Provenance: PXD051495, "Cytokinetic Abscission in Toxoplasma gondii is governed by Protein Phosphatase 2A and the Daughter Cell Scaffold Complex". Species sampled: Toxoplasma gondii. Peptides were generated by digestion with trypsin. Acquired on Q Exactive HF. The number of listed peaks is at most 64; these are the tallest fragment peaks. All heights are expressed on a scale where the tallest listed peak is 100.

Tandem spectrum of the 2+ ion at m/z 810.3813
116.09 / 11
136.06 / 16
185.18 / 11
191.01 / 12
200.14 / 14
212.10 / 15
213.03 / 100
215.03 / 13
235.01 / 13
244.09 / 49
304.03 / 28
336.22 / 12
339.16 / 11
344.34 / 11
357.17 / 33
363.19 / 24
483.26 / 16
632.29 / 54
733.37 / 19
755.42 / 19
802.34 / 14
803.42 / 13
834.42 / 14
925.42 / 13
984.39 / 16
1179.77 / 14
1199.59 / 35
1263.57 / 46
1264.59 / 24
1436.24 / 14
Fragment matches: 363.19 [y3], 733.37 [y7], 834.42 [y8], 1263.57 [y12], 632.29 [y12 2+], 244.09 [b2], 357.17 [b3], 1199.59 [y12-CH4SO], 339.16 [b3-H2O]
Ranking: {"QDLPNAM(ox)TAAEVTDK": "90%"}
Calculated monoisotopic mass: 1618.7509 Da; Mass error: -1.7 ppm; Explained intensity: 42%; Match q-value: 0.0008; Measured neutral mass: 1618.748 Da